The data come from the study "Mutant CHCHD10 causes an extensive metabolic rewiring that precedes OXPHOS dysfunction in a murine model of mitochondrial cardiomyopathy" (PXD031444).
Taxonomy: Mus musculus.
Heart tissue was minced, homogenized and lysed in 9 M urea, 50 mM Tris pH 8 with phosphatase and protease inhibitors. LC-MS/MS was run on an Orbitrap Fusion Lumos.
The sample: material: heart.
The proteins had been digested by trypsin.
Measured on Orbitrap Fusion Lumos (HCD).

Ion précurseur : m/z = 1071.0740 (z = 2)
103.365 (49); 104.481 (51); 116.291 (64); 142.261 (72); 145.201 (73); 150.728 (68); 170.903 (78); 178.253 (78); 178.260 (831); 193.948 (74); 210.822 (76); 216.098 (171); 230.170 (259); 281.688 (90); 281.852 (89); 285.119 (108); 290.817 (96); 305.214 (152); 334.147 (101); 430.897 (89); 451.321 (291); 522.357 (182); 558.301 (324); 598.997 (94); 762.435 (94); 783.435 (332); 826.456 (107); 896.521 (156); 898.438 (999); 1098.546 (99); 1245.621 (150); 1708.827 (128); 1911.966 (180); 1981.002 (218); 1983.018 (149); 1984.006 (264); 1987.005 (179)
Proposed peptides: {"SQSVRPGADVTFIC[Carbamidomethyl]TAK[TMTpro]": 0.99}
Calculated monoisotopic mass: 2140.1271 Da; Share of listed intensity explained: 45%; Order taken from the database: S1-Q2, S3-R5, P6-D9, V10-T11, C14-T15
Matched peaks: 216.098 = b2; 285.119 = b3-18; 305.214 = tag ion; 451.321 = y1; 522.357 = y2; 558.301 = b5; 783.435 = y4; 896.521 = y5; 898.438 = b9; 1098.546 = b11; 1245.621 = b12